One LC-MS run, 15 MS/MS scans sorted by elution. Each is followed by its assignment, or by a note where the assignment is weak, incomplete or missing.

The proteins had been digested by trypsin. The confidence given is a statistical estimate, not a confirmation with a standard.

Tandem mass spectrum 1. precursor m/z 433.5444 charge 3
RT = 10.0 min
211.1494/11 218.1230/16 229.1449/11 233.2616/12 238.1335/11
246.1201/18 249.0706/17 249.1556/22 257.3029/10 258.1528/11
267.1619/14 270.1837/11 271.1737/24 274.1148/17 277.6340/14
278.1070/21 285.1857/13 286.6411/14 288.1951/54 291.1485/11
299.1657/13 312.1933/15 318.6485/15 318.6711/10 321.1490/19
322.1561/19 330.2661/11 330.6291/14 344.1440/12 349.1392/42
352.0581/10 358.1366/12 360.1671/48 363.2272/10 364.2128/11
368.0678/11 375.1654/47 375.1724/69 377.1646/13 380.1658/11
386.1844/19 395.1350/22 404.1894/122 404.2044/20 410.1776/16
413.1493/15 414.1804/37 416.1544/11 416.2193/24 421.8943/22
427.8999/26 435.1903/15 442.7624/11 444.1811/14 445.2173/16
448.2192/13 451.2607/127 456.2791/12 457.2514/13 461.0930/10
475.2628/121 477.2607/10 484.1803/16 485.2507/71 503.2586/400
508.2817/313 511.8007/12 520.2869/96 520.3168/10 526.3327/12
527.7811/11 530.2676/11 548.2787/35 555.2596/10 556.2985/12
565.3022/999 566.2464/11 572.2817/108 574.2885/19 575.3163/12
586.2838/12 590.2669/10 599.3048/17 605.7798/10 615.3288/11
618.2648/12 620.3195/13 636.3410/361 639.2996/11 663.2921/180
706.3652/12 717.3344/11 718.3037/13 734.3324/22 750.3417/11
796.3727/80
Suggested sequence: (carb)-KTMVC(cam)AGGYIR
Assignment confidence: 0.65
Other contenders: K(carb)TMVC(cam)AGGYIR, 0.10
Too few site-determining ions to place the modification firmly.
Fragment assignments (top candidate):
mz,ion
271.1737,y2-NH3
288.1951,y2
318.6711,y6^2+
386.1844,b3-H2O
404.1894,b3
448.2192,y8^2+
451.2607,y3
475.2628,a4
485.2507,b4-H2O
503.2586,b4
508.2817,y4
548.2787,y5-NH3
555.2596,y10-H2O^2+
565.3022,y5
636.3410,y6
663.2921,b5
734.3324,b6
796.3727,y7

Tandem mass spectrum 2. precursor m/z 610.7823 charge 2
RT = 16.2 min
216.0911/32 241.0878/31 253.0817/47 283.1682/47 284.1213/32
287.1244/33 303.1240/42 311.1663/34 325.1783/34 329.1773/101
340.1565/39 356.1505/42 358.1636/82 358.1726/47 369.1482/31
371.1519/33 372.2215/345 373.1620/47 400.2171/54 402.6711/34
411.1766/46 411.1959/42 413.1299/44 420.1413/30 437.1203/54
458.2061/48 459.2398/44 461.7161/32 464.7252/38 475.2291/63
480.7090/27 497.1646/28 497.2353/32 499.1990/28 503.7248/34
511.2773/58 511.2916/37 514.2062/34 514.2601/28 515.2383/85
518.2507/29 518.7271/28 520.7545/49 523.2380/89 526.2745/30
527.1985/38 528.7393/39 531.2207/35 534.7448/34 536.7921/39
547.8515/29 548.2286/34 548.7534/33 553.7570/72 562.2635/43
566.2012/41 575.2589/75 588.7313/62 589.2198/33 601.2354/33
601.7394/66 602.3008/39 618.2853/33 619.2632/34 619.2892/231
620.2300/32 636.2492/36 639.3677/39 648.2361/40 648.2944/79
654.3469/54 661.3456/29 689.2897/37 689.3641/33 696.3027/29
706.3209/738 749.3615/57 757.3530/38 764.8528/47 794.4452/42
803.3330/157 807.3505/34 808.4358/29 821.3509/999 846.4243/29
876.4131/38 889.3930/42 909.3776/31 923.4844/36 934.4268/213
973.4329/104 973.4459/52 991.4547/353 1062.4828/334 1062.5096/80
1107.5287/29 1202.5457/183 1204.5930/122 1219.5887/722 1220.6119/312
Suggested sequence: ASAGLDSGSNWR
Assignment confidence: 0.99
Mass error: -6.6 ppm | Order taken from the database: N10-R12
Fragment assignments:
mz,ion
329.1773,int(SAGL)
372.2215,a5
400.2171,b5
402.6711,y7-NH3^2+
411.1766,y7^2+
458.2061,y3-NH3
475.2291,y3
497.2353,b6-H2O
515.2383,b6
523.2380,y10-NH3^2+
562.2635,y4
575.2589,y11^2+
619.2892,y5
689.2897,y6-NH3
706.3209,y6
803.3330,y7-H2O
821.3509,y7
934.4268,y8
973.4459,y9-H2O
991.4547,y9
1062.5096,y10

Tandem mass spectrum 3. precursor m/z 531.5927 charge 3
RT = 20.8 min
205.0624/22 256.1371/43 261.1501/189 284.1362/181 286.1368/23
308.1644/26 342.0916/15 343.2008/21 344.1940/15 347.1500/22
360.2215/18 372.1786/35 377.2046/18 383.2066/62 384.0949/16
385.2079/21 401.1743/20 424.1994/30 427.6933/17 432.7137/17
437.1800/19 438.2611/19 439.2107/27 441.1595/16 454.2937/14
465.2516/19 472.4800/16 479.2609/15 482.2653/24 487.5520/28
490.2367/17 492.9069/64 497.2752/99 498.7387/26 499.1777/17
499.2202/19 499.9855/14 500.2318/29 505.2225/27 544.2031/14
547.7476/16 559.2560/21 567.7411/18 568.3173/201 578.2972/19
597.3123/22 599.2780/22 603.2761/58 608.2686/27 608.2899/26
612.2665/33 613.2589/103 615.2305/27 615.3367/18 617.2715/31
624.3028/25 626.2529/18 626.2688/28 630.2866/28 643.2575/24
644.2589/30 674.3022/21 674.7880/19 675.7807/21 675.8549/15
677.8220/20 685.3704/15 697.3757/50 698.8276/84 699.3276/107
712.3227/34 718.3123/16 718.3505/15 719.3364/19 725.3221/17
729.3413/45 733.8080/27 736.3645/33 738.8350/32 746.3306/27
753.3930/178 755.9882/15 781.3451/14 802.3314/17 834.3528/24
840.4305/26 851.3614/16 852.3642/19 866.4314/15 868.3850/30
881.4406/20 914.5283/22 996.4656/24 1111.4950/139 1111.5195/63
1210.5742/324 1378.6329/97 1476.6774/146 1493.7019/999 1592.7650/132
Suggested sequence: no reliable match

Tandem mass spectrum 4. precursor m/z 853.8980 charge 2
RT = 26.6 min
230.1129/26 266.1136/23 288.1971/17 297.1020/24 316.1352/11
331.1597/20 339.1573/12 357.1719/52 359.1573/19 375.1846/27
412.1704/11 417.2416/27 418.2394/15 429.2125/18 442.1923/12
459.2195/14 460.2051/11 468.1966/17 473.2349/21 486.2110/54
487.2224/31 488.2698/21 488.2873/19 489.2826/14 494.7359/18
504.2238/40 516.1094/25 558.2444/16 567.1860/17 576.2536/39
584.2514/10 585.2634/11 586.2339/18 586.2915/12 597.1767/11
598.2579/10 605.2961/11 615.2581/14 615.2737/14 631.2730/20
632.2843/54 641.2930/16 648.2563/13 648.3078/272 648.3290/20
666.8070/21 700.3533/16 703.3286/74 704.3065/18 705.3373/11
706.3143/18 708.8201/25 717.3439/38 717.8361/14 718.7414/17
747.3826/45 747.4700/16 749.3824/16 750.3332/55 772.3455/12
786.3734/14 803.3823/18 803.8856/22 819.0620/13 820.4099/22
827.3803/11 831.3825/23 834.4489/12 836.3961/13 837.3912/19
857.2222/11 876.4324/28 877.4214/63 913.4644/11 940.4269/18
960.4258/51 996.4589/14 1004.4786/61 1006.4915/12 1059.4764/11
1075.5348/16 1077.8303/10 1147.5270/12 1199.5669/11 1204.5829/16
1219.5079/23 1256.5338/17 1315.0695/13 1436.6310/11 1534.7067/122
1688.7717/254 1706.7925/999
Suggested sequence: unassigned

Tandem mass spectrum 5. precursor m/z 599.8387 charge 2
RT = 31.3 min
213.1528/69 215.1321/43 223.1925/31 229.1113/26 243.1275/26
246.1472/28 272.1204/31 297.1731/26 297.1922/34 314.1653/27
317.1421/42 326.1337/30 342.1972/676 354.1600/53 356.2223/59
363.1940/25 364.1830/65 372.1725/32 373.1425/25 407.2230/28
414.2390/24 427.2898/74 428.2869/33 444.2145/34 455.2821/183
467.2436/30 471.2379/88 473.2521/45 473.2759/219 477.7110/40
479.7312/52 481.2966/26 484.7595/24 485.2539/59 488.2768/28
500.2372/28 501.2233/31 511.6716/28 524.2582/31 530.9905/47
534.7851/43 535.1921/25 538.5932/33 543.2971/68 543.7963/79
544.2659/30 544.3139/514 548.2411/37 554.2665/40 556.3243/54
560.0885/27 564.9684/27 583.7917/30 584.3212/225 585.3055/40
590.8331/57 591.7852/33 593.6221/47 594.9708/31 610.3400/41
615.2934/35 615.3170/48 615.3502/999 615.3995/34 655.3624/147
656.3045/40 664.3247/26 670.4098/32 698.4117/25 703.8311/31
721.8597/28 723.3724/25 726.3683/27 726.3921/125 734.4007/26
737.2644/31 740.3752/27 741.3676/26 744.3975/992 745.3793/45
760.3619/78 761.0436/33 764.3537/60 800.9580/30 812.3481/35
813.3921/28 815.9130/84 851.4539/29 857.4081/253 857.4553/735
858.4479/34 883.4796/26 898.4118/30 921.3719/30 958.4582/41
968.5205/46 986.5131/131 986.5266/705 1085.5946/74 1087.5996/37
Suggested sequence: IVELEAAQVAR
Assignment confidence: 0.99
Mass error: -7.4 ppm | Order taken from the database: Q8-R11
Fragment assignments:
mz,ion
272.1204,int(EAA)
314.1653,int(LEA)
342.1972,b3
354.1600,int(ELE-H2O)
364.1830,y7-NH3^2+
372.1725,int(ELE)
427.2898,a4
455.2821,b4
471.2379,int(VELE)
473.2759,y4
484.7595,y9-H2O^2+
485.2539,y9-NH3^2+
534.7851,y10-NH3^2+
543.2971,y10^2+
543.7963,y10^2+ M+1
544.3139,y5
556.3243,a5
584.3212,b5
590.8331,prec-H2O^2+
615.3502,y6
655.3624,b6
726.3921,b7
744.3975,y7
968.5205,y9-H2O
986.5266,y9
1085.5946,y10

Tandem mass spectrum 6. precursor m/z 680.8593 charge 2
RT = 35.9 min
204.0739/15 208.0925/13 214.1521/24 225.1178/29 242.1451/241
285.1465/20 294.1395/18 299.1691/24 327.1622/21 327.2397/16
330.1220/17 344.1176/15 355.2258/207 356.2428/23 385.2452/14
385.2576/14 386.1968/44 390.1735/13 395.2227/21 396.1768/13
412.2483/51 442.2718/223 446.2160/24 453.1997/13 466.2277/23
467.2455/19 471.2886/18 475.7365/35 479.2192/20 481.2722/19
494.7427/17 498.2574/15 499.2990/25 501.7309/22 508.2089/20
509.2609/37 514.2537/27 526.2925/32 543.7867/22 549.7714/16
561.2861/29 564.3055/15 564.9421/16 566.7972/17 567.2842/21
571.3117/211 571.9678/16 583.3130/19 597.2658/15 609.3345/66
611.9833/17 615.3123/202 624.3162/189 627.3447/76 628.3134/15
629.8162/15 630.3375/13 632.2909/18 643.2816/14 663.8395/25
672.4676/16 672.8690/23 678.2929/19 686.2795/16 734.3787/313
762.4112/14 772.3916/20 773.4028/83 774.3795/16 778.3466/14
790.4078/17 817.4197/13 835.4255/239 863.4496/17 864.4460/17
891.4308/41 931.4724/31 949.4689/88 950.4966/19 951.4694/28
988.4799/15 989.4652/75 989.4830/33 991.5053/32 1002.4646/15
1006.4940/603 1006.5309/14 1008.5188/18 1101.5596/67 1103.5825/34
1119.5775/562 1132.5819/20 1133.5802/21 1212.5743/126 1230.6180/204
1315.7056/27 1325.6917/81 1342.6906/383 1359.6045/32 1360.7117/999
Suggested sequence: IQIGNTYEGRPI
Assignment confidence: 0.99
Mass error: -7.8 ppm | Order taken from the database: none
Fragment assignments:
mz,ion
214.1521,a2
225.1178,b2-NH3
242.1451,b2
299.1691,int(QIG)
327.2397,a3
355.2258,b3
385.2576,y3
395.2227,b4-NH3
412.2483,b4
442.2718,y4
466.2277,y8-H2O^2+
494.7427,y9-H2O^2+
509.2609,b5-NH3
526.2925,b5
566.7972,b10^2+
571.3117,y5
609.3345,b6-H2O
615.3123,b11^2+
624.3162,y11^2+
627.3447,b6
734.3787,y6
762.4112,a7
772.3916,b7-H2O
790.4078,b7
817.4197,y7-H2O
835.4255,y7
931.4724,y8-H2O
949.4689,y8
988.4799,y9-H2O
989.4652,y9-NH3
1006.4940,y9
1101.5596,y10-H2O
1119.5775,y10
1132.5819,b10
1133.5802,b10 M+1
1212.5743,b11-NH3
1230.6180,y11-NH3
1360.7117,prec

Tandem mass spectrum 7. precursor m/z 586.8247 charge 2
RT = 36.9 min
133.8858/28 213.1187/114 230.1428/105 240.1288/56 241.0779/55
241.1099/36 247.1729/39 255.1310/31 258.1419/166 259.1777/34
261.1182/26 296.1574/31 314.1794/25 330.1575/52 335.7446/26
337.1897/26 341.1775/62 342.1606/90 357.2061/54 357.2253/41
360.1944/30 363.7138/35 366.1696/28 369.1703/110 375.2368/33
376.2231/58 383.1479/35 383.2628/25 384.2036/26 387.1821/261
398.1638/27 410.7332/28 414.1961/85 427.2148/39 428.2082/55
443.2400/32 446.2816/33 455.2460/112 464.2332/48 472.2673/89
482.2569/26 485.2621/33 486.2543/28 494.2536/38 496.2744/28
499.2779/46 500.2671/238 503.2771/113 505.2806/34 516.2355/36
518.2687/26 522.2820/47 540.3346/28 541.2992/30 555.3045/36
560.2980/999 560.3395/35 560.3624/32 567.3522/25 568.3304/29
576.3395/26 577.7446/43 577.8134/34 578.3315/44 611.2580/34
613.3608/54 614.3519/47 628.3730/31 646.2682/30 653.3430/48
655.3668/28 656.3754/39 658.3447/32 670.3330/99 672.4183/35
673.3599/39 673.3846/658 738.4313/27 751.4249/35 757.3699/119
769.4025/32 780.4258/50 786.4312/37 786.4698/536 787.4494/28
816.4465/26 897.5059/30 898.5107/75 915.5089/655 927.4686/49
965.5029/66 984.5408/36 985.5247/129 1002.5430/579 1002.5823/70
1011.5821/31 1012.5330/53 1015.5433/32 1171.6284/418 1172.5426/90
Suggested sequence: (cam)-LSELLGQEVK
Assignment confidence: 0.80
Fragment assignments:
mz,ion
240.1288,b2-H2O
258.1419,b2
337.1897,y6^2+
357.2061,y3-H2O
369.1703,b3-H2O
387.1821,b3
414.1961,int(GQEV)
428.2082,int(LGQE)
482.2569,b4-H2O
485.2621,y4-H2O
486.2543,y4-NH3
500.2671,b4
503.2771,y4
560.2980,y5
577.8134,prec-H2O^2+
613.3608,b5
655.3668,y6-H2O
673.3846,y6
780.4258,b7-H2O
786.4698,y7
897.5059,y8-H2O
915.5089,y8
927.4686,b8
984.5408,y9-H2O
985.5247,y9-NH3
1002.5430,y9

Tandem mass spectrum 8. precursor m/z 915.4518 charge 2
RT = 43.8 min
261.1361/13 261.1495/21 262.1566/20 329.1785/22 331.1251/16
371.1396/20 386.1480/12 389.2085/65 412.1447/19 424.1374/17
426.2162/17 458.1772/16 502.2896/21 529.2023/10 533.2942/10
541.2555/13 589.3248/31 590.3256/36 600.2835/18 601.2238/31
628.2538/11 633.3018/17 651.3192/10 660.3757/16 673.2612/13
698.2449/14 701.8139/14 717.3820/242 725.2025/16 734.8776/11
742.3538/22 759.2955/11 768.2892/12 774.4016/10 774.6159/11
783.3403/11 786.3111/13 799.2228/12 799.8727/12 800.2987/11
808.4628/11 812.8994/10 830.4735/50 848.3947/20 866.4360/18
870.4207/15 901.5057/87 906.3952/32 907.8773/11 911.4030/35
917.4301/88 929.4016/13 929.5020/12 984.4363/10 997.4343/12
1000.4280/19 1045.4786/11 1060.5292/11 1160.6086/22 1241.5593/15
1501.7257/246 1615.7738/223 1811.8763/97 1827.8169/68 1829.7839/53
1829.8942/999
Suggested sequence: unknown

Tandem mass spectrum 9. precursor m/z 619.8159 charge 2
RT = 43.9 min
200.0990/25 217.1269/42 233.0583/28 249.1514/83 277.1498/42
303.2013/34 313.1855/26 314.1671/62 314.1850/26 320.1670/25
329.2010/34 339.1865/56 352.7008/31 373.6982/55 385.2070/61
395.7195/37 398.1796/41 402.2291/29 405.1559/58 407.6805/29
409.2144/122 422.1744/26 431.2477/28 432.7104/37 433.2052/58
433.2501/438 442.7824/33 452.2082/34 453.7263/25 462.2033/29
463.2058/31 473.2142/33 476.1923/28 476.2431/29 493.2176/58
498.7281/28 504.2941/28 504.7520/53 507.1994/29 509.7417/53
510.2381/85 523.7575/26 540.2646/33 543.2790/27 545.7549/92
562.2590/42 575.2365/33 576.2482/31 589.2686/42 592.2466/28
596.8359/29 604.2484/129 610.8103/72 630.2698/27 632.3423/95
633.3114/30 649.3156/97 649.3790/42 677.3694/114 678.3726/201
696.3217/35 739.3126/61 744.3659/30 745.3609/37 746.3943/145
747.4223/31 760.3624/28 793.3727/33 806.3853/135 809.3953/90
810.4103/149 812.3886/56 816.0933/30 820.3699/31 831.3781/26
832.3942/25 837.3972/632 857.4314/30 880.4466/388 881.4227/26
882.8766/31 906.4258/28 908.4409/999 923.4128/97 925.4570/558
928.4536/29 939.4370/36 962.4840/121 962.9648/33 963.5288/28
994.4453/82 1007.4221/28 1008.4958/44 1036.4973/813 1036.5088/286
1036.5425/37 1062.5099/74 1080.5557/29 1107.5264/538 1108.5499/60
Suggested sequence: LYRPFC(cam)AQAL
Assignment confidence: 0.99
Mass error: -8.5 ppm | Order taken from the database: L1-Y2, P4-F5
Fragment assignments:
mz,ion
200.0990,int(AQ)
277.1498,b2
313.1855,y3-H2O
314.1671,y3-NH3
320.1670,int(YR)
339.1865,b5^2+
385.2070,y4-NH3
402.2291,y4
405.1559,int(PFC(cam))
433.2501,b3
476.1923,int(PFC(cam)A)
507.1994,int(FC(cam)AQ)
509.7417,b8-H2O^2+
510.2381,b8-NH3^2+
545.7549,b9-NH3^2+
562.2590,y5
604.2484,int(PFC(cam)AQ)
610.8103,prec-H2O^2+
649.3790,a5
677.3694,b5
806.3853,y7
820.3699,b6-NH3
837.3972,b6
908.4409,b7
962.4840,y8
1008.4958,a8
1036.5088,b8
1107.5264,b9

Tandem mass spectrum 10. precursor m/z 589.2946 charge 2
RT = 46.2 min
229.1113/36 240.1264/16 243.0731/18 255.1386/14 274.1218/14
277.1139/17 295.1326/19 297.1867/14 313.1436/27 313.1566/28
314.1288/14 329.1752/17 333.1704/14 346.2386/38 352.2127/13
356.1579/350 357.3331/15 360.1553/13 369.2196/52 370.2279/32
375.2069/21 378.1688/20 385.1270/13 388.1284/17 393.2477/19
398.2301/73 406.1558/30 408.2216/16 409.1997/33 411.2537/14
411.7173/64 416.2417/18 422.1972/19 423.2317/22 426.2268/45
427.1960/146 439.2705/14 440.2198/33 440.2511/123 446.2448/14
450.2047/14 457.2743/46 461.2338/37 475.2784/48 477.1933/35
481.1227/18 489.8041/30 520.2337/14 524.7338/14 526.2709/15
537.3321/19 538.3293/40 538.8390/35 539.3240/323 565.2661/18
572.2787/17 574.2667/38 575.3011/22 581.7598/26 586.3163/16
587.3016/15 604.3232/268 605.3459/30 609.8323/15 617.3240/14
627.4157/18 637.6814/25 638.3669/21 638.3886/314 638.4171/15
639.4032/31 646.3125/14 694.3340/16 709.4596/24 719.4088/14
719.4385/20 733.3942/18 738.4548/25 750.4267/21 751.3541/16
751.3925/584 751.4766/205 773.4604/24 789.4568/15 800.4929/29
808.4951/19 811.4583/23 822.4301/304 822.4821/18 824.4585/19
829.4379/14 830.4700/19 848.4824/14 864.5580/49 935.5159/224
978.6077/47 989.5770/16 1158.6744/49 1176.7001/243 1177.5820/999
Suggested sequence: C(pyrocam)VLAFEEAKK
Assignment confidence: 0.75
Fragment assignments:
mz,ion
243.0731,b2
346.2386,y3
356.1579,b3
406.1558,int(FEE)
411.7173,y7^2+
427.1960,b4
457.2743,y4-H2O
461.2338,int(LAFE)
475.2784,y4
477.1933,int(AFEE)
574.2667,b5
586.3163,y5-H2O
587.3016,y5-NH3
604.3232,y5
733.3942,y6-H2O
751.3925,y6
822.4301,y7
935.5159,y8
1177.5820,prec

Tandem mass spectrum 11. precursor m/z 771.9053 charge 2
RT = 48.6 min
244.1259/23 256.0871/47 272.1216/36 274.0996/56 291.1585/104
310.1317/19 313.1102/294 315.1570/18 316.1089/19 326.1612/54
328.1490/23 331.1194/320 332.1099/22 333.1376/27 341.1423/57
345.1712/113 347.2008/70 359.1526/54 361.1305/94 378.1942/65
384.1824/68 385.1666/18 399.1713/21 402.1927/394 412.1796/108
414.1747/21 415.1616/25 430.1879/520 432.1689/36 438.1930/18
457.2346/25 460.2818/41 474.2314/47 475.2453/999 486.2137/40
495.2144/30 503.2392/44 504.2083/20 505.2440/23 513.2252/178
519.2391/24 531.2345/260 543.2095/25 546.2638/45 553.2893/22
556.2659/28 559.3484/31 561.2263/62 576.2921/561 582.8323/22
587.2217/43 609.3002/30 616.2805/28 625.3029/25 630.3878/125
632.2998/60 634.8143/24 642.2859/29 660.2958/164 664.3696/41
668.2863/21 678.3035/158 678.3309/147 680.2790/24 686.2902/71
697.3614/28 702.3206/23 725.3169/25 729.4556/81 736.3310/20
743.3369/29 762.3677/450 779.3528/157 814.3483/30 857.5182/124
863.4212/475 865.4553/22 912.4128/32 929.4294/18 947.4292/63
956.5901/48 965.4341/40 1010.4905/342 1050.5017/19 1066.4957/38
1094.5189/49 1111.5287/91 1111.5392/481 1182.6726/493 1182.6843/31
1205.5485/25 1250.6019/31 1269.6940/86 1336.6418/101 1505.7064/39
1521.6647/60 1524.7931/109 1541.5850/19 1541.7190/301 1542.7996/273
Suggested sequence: DTGSPEVQVAVLTAR
Assignment confidence: 0.90
Mass error: -5.8 ppm | Order taken from the database: D1-G3, P5-E6, T13-R15
Fragment assignments:
mz,ion
256.0871,b3-H2O
274.0996,b3
333.1376,a4
347.2008,y3
361.1305,b4
460.2818,y4
559.3484,y5
582.8323,y11-H2O^2+
587.2217,b6
630.3878,y6
668.2863,b7-H2O
686.2902,b7
729.4556,y7
814.3483,b8
857.5182,y8
956.5901,y9
1066.4957,b11-NH3
1182.6843,y11
1269.6940,y12
1542.7996,prec

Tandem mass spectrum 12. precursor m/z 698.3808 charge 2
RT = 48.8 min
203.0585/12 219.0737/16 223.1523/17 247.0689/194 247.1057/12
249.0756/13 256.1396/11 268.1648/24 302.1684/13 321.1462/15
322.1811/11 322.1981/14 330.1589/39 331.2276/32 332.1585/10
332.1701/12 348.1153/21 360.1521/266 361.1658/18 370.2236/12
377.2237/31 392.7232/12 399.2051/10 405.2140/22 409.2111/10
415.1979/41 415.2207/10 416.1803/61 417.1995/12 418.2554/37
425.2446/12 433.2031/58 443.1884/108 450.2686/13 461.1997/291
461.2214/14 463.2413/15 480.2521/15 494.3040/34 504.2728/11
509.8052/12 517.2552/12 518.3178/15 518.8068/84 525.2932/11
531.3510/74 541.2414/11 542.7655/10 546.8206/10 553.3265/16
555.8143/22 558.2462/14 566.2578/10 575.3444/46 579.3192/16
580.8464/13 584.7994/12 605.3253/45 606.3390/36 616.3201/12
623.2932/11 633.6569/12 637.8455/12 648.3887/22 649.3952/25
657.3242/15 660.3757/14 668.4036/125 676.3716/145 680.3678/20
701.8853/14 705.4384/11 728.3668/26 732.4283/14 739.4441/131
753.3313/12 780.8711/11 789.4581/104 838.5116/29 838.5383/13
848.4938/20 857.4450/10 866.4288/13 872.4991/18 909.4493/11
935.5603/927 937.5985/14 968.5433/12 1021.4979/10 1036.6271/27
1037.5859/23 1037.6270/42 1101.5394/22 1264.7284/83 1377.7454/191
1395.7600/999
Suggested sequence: MDLTPVAHLSAIK
Assignment confidence: 0.99
Mass error: -8.7 ppm | Order taken from the database: A11-K13
Fragment assignments:
mz,ion
247.0689,b2
268.1648,int(PVA)
331.2276,y3
332.1585,a3
360.1521,b3
370.2236,y7^2+
418.2554,y4
443.1884,b4-H2O
461.1997,b4
509.8052,y10-H2O^2+
518.8068,y10^2+
531.3510,y5
558.2462,b5
575.3444,y11^2+
616.3201,b12-H2O^2+
657.3242,b6
668.4036,y6
728.3668,b7
739.4441,y7
838.5116,y8
935.5603,y9
1036.6271,y10
1264.7284,y12
1395.7600,prec

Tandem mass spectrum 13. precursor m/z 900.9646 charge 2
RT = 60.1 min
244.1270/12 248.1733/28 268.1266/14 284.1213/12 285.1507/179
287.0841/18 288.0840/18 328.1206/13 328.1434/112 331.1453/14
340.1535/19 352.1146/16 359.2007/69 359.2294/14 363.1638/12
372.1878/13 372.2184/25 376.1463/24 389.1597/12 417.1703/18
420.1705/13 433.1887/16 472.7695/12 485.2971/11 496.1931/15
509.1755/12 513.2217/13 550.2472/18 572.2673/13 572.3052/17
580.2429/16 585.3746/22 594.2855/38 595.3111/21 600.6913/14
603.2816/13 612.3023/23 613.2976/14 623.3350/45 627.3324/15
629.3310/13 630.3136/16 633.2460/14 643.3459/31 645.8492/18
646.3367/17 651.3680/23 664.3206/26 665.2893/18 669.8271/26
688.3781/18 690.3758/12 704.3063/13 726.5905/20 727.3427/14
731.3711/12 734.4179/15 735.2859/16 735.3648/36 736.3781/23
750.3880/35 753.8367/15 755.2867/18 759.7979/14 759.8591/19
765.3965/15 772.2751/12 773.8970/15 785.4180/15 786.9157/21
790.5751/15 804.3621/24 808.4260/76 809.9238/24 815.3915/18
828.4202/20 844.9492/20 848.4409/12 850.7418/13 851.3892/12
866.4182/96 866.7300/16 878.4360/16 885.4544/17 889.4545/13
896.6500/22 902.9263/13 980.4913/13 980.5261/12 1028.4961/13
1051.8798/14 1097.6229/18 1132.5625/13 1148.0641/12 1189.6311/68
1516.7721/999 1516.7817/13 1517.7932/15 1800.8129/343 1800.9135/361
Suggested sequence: NAVPETPIIMYNVPSR
Assignment confidence: 0.50
Other contenders: NAVPETPLIMYNVPSR, 0.50
Leucine and isoleucine cannot be told apart here.
Fragment assignments (top candidate):
mz,ion
268.1266,b3-NH3
285.1507,b3
359.2007,y3
572.3052,y5
594.2855,b6-H2O
595.3111,y10^2+
612.3023,b6
645.8492,y11^2+
735.3648,y6
750.3880,y13-NH3^2+
808.4260,y14^2+
866.4182,y7
1189.6311,y10
1516.7817,y13
1517.7932,y13 M+1
1800.9135,prec

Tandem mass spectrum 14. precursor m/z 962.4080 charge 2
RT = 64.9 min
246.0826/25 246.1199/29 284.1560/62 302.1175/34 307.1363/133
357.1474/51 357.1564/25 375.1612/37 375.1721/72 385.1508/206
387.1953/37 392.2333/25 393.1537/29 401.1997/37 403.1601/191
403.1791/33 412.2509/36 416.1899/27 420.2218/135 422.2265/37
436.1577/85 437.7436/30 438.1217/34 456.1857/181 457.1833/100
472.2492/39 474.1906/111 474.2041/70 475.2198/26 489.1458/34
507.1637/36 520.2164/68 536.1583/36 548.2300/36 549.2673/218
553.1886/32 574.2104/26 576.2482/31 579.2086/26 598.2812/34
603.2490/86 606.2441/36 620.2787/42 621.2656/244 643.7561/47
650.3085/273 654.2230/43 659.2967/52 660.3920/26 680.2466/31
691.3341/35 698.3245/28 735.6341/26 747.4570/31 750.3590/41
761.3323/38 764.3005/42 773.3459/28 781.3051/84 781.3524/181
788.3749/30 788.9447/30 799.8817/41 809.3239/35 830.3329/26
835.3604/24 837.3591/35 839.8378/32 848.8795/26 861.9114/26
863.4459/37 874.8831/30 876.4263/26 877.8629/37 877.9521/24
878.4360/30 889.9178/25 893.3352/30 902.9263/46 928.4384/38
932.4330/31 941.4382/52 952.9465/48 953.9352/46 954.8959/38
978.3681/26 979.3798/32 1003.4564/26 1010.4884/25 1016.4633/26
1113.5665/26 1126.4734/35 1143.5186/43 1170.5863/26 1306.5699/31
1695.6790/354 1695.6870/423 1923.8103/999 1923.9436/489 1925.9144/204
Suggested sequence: (carb)-EVMAFC(cam)QSFMTELC(cam)K
Assignment confidence: 0.70
Fragment assignments:
mz,ion
307.1363,y2
375.1721,a3
385.1508,b3-H2O
403.1601,b3
420.2218,y3
456.1857,b4-H2O
474.2041,b4
475.2198,int(MTEL)
549.2673,y4
603.2490,b5-H2O
621.2656,b5
643.7561,y10-NH3^2+
650.3085,y5
761.3323,y12^2+
781.3051,b6
781.3524,y6
928.4384,y7
978.3681,b8-H2O
979.3798,b8-NH3
1126.4734,y9-NH3
1143.5186,y9
1923.8103,prec

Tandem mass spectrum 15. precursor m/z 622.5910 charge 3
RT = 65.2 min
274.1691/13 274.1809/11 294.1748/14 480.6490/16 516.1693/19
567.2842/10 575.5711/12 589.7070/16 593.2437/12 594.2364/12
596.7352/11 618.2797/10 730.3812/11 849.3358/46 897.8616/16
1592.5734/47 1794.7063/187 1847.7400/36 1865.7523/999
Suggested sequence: APSMEDYQAFLDGEVR and a calcium ion in place of two protons (+37.947 Da), position not fixed by the fragments
Assignment confidence: 0.35
Fragment assignments:
mz,ion
849.3358,y14^2+
897.8616,y15^2+
1592.5734,b14
1794.7063,y15